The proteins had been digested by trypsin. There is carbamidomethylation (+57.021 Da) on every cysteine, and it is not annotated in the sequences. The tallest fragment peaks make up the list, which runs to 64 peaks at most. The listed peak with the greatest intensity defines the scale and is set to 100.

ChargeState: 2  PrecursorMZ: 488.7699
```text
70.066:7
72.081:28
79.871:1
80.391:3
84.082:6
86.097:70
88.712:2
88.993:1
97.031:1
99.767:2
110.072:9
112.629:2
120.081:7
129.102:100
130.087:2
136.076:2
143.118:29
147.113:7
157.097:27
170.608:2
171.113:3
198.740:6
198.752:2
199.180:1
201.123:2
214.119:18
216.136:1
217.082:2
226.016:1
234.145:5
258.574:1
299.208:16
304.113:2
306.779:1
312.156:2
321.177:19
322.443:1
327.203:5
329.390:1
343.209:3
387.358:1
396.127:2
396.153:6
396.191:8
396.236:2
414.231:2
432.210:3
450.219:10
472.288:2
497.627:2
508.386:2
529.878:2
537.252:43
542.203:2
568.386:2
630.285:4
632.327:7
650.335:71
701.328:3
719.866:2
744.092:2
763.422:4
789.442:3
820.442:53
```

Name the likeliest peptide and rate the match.
GVGIISESSK 99%

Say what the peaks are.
{"72.081": "imm V", "84.082": "imm K-NH3", "86.097": "imm L/I", "129.102": "a2", "130.087": "y1-NH3", "143.118": "int(GI-CO)", "147.113": "y1", "157.097": "b2", "171.113": "int(GI)", "201.123": "int(IS)", "214.119": "b3", "216.136": "y2-H2O", "217.082": "int(SE)", "234.145": "y2", "299.208": "a4", "304.113": "int(SES)", "321.177": "y3", "327.203": "b4", "432.210": "y4-H2O", "450.219": "y4", "537.252": "y5", "632.327": "y6-H2O", "650.335": "y6", "763.422": "y7", "820.442": "y8"}